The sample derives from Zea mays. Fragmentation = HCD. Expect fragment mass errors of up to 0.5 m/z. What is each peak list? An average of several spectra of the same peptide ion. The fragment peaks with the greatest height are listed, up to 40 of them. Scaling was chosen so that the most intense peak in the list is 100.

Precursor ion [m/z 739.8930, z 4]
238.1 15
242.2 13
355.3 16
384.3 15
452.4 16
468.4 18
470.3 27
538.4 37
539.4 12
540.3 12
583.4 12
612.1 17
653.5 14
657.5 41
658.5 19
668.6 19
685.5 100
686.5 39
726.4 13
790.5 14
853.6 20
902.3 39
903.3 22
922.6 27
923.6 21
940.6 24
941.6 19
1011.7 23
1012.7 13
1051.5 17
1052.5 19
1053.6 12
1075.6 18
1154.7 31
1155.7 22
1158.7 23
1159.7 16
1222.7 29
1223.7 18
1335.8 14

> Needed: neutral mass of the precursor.
Taking the proton mass 1.00728 off the m/z and then multiplying by 4 gives 2955.543 Da.

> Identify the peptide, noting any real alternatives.
  RLNPGFPASVDPGSLLIFGDIHLAM[Oxidation]FR (0.99)

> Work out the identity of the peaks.
y4 = 540.3, y5 = 653.5, y6 = 790.5, y9 = 1075.6, y10 = 1222.7, y10(2+) = 612.1, y11 = 1335.8, y11(2+) = 668.6, y16(2+) = 902.3, y19(2+) = 1052.5, b3 = 384.3, b5 = 538.4, b6 = 685.5, b9 = 940.6, b11 = 1154.7, b9-H2O = 922.6, a6 = 657.5, a10 = 1011.7, y7(2+) or y3-NH3 = 452.4, b8 or y15(2+) = 853.6, b5 13C = 539.4, b6 13C = 686.5, b11 13C = 1155.7, y10 13C = 1223.7

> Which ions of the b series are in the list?
b3, b5, b6, b9 and b11.

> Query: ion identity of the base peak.
m/z 685.5 = b6; the first 6 residues (RLNPGF), charge 1+.